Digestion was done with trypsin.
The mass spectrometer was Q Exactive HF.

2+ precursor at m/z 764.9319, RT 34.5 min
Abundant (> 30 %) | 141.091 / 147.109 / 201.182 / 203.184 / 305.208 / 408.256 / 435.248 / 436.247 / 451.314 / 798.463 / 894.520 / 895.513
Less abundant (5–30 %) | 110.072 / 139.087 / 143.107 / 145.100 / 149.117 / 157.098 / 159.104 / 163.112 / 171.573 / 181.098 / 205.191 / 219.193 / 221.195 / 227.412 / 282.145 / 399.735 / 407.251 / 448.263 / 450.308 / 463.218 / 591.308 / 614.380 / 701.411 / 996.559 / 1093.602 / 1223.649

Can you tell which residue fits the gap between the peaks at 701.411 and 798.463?
With a residue mass of 97.053, proline (P) matches the gap of 97.052.

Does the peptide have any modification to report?
The answer is yes: an iTRAQ 8-plex tag on the N-terminus and an iTRAQ 8-plex tag on K8.

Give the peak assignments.
b_1 (436.247) | y_5 (895.513) | y_1 (451.314) | a_1 (408.256) | y_4 (798.463) | y_5(2+) (448.263) | y_2 (614.380) | y_3 (701.411) | y_7 (1093.602) | int(PPS) (282.145) | y_6 (996.559) | y_4(2+) (399.735)

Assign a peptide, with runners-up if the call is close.
(+304.21)-MPTPPSYK(+304.21) [99%]

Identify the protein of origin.
Transketolase (TKT, A0A8C2SJN3), residues 303 to 310.

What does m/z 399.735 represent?
It is y_4(2+) at m/z 399.735: the last 4 residues (PSYK), charge 2+.

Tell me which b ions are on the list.
b1.

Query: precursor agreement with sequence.
Error -5.8 ppm vs. calculated m/z 764.9363.